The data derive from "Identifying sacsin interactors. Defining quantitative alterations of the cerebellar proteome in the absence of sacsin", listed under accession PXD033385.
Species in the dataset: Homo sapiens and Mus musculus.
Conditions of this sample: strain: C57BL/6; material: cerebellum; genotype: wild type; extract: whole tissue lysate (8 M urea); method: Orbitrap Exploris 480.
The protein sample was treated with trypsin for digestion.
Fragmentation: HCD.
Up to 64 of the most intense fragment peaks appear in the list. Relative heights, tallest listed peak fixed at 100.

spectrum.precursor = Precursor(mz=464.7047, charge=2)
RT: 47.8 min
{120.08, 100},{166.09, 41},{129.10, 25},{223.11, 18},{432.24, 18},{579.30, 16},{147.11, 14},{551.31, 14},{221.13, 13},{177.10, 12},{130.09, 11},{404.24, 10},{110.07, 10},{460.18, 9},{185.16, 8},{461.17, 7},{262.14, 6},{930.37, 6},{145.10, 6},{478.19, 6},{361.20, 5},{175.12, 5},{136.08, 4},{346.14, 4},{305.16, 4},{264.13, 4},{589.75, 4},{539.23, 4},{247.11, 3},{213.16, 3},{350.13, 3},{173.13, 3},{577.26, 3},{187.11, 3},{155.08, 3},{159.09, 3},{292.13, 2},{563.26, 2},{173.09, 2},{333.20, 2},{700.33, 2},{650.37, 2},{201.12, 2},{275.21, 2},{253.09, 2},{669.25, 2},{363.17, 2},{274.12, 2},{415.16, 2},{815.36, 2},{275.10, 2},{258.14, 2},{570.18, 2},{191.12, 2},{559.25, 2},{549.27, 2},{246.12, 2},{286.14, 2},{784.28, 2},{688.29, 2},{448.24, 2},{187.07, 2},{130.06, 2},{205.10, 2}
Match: QYADVEGF
Estimated confidence: 99%
Not ruled out: none found
Molecular formula: C42H57N9O15
Matched intensity: 47%
Bond coverage: 6 of 7
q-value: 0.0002
Neutral mass: 927.395 Da
Order not shown by the fragments: Q1-Y2
Fragment assignments: 120.08 -> immonium F | 136.08 -> immonium Y | 166.09 -> y1 | 187.07 -> internal AD | 205.10 -> y2-H2O | 223.11 -> y2 | 264.13 -> a2 | 274.12 -> b2-H2O | 275.10 -> b2-NH3 | 286.14 -> internal ADV | 292.13 -> b2 | 346.14 -> b3-NH3 | 350.13 -> internal YAD | 363.17 -> b3 | 460.18 -> b4-H2O | 461.17 -> b4-NH3 | 478.19 -> b4 | 549.27 -> a5 | 559.25 -> b5-H2O | 577.26 -> b5 | 688.29 -> b6-H2O
Probably co-isolated: RGFAFVTFDDHDSVDK, charge 4, m/z 464.72; its peaks: 147.11 -> y1 | 262.14 -> y2 | 361.20 -> b3 | 432.24 -> b4 | 448.24 -> y4 | 563.26 -> y5 | 579.30 -> b5 | 700.33 -> y6